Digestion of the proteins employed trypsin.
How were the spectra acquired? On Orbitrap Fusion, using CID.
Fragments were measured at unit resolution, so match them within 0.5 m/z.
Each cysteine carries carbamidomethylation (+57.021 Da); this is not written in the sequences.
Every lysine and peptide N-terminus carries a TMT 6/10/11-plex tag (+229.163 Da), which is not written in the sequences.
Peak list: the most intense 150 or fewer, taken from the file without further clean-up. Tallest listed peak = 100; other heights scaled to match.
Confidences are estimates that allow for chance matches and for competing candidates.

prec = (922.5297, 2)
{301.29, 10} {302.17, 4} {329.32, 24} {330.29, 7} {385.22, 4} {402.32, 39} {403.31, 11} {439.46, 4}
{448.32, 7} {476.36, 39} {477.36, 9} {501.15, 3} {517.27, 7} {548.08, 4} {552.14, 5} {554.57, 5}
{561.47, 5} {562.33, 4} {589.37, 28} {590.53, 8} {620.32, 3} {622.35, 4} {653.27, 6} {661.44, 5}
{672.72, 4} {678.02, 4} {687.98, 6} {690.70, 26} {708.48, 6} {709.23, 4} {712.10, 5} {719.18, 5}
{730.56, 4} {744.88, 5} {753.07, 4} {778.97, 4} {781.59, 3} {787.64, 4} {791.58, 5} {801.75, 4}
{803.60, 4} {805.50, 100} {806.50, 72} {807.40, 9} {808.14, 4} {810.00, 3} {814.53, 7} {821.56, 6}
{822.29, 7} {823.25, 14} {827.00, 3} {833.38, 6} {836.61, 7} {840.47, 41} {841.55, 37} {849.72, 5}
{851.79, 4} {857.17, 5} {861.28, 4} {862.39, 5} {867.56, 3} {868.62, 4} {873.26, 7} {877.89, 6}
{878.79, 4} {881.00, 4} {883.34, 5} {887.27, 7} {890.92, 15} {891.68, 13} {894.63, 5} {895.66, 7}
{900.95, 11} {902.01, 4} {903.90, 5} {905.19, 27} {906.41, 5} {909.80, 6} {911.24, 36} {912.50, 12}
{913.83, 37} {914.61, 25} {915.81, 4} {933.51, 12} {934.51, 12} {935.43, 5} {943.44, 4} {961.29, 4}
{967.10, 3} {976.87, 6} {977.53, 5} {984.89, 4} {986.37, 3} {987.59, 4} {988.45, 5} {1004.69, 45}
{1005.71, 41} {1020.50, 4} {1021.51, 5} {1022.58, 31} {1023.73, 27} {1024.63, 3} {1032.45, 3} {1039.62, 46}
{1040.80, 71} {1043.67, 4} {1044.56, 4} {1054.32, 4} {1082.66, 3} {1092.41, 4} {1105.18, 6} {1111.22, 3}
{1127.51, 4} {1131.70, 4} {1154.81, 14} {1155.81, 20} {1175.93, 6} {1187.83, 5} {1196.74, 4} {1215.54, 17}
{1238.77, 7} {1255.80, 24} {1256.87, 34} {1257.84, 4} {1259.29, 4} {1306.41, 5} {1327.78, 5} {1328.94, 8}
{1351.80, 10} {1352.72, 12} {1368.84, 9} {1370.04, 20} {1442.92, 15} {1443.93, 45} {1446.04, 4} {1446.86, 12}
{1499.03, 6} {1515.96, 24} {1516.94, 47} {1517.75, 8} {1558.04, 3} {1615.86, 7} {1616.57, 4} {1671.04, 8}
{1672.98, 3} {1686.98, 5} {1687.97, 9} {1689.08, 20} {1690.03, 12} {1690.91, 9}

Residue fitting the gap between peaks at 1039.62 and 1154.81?
gap=115.19; residue=aspartate (D); residue mass=115.03

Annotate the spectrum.
301.29 [a1]; 329.32 [b1]; 402.32 [y3]; 403.31 [y3 isotope]; 448.32 [a2]; 476.36 [b2]; 477.36 [b2 isotope]; 517.27 [y4]; 561.47 [a3]; 589.37 [b3]; 590.53 [b3 isotope]; 690.70 [b4]; 787.64 [b5-H2O]; 805.50 [b5]; 840.47 [y7]; 913.83 [prec-H2O 2+]; 933.51 [b6]; 987.59 [b7-NH3]; 1004.69 [b7]; 1039.62 [y9]; 1154.81 [y10]; 1196.74 [b9-H2O]; 1255.80 [y11]; 1327.78 [b10]; 1351.80 [y12-NH3]; 1368.84 [y12]; 1442.92 [b11]; 1515.96 [y13]

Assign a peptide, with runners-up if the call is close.
VFLTDQAPLLDNLR
Assignment confidence: confident, 99%
Other possibilities: none in contention

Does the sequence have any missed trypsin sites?
No missed cleavages.